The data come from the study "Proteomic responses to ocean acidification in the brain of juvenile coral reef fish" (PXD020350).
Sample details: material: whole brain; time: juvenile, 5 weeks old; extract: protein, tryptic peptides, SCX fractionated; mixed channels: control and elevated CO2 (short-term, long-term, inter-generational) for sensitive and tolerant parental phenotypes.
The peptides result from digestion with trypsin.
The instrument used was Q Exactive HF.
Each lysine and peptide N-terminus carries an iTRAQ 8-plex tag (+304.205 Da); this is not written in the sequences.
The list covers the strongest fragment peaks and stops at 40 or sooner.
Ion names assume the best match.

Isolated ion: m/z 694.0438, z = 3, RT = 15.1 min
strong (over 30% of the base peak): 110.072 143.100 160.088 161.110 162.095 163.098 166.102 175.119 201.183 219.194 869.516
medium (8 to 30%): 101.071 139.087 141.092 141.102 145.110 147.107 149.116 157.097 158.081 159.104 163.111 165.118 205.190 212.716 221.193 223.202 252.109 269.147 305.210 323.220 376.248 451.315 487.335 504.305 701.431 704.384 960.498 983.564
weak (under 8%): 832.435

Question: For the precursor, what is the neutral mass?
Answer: 2079.110 Da; that is (m/z − 1.00728) times 3.

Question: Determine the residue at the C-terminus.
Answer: It is arginine (R).

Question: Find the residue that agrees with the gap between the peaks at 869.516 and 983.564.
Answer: The gap is 114.048, which matches asparagine (N), residue mass 114.043.

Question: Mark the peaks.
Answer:
175.12: y1 +R
701.43: y7
869.52: y9 +PA
983.56: y10 +N
376.25: b1 +A
504.31: b2 +Q
704.38: b4 +AE
832.44: b5 +Q
960.50: b6 +Q
101.07: imm(Q)
110.07: imm(H)
305.21: cleaved tag

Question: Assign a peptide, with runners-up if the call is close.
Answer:
  AQAEQQHNPAASAAIIR | very strong, 99%